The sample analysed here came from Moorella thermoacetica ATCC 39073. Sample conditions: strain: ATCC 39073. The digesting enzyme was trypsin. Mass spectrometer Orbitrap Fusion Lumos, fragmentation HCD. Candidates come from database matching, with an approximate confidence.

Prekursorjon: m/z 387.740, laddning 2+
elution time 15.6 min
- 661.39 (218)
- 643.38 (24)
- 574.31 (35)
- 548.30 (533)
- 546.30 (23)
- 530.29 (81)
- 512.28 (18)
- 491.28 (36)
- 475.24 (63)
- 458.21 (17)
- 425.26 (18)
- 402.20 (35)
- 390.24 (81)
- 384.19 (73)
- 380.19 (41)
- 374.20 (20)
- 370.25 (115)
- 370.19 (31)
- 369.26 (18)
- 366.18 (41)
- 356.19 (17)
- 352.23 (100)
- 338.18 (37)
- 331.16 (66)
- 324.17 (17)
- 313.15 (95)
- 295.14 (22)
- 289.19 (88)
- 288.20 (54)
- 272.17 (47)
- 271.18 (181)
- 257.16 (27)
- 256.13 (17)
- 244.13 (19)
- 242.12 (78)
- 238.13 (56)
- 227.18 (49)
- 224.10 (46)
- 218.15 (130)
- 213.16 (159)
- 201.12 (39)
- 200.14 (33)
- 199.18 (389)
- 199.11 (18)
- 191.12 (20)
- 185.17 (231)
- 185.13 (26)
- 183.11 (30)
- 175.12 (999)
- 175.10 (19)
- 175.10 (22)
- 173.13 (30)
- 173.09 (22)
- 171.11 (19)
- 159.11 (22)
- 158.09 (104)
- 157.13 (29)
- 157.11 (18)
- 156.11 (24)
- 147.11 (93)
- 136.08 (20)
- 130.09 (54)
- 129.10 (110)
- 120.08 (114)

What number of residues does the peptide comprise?
Number of residues: 8.

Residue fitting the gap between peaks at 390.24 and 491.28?
The separation is 101.04, consistent with threonine (T) at residue mass 101.05.

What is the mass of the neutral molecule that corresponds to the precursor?
Mass (neutral) 773.465 Da, computed as (m/z − 1.00728) × 2.

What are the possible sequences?
  LLGTTAAK, probability 99%

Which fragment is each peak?
- y(6), 548.30
- a(2), 199.18
- y(7), 661.39
- y(3)-H2O, 271.18
- y(2), 218.15
- y(1)-H2O, 129.10
- y(1), 147.11
- y(3), 289.19
- y(4), 390.24
- y(6)-H2O, 530.29
- internal GTTA, 331.16
- y(1)-NH3, 130.09
- b(2), 227.18
- y(2)-NH3, 201.12
- y(5), 491.28
- y(2)-H2O, 200.14
- y(7)-H2O, 643.38
- internal TAA, 244.13

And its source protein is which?
Bifunctional NAD(P)H-hydrate repair enzyme Nnr (nnr, Q2RGI2), residues 396 to 403 (other genes whose proteins hold it: 1).